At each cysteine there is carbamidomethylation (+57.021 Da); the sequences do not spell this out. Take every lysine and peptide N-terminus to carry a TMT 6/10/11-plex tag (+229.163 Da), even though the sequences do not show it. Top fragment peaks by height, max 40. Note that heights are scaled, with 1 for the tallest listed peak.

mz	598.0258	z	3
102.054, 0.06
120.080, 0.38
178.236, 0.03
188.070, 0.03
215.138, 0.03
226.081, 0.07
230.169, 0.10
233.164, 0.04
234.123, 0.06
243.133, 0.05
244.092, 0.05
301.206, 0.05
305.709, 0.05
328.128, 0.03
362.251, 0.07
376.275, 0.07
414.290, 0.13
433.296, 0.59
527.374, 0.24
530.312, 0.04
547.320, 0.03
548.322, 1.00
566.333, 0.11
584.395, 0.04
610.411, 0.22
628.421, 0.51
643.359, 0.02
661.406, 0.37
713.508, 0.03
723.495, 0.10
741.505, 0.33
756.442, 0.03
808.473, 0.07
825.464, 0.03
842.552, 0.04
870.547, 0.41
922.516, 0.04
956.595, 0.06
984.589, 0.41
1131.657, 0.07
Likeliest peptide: ALLTLENFIN[Deamidated]GK [high]
Mods: deamidation on N10
Elemental formula: C77[13C]8H140N16[15N]2O23
Theoretical neutral mass: 1791.0548 Da
Precursor error: +0.4 ppm
Intensity explained: 90%
Backbone bonds with an ion: 11 of 11
Species: Felis catus
Neutral mass: 1791.056 Da
Order not fixed by the main ion series: none
Peak labels:
102.054, 0.06 "E immonium"
120.080, 0.38 "F immonium"
178.236, 0.03 "?"
188.070, 0.03 "?"
215.138, 0.03 "internal-LT"
226.081, 0.07 "internal-EN-H2O"
230.169, 0.10 "tag ion"
233.164, 0.04 "?"
234.123, 0.06 "?"
243.133, 0.05 "internal-LE"
244.092, 0.05 "internal-EN"
301.206, 0.05 "b1+"
305.709, 0.05 "?"
328.128, 0.03 "?"
362.251, 0.07 "?"
376.275, 0.07 "y1+"
414.290, 0.13 "b2+"
433.296, 0.59 "y2+"
527.374, 0.24 "b3+"
530.312, 0.04 "y3-H2O+"
547.320, 0.03 "?"
548.322, 1.00 "y3+"
566.333, 0.11 "?"
584.395, 0.04 "?"
610.411, 0.22 "b4-H2O+"
628.421, 0.51 "b4+"
643.359, 0.02 "?"
661.406, 0.37 "y4+"
713.508, 0.03 "a5+"
723.495, 0.10 "b5-H2O+"
741.505, 0.33 "b5+"
756.442, 0.03 "?"
808.473, 0.07 "y5+"
825.464, 0.03 "?"
842.552, 0.04 "a6+"
870.547, 0.41 "b6+"
922.516, 0.04 "y6+"
956.595, 0.06 "a7+"
984.589, 0.41 "b7+"
1131.657, 0.07 "b8+"

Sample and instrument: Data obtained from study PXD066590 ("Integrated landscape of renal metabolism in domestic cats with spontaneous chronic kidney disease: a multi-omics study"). The sample was prepared from Felis catus. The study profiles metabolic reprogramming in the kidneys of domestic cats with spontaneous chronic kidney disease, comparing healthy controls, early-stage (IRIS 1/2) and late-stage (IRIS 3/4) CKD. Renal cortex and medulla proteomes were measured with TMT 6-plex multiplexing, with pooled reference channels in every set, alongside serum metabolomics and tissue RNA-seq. The sample: material: kidney cortex. The protease used was trypsin. Analysis was carried out on Orbitrap Fusion Lumos.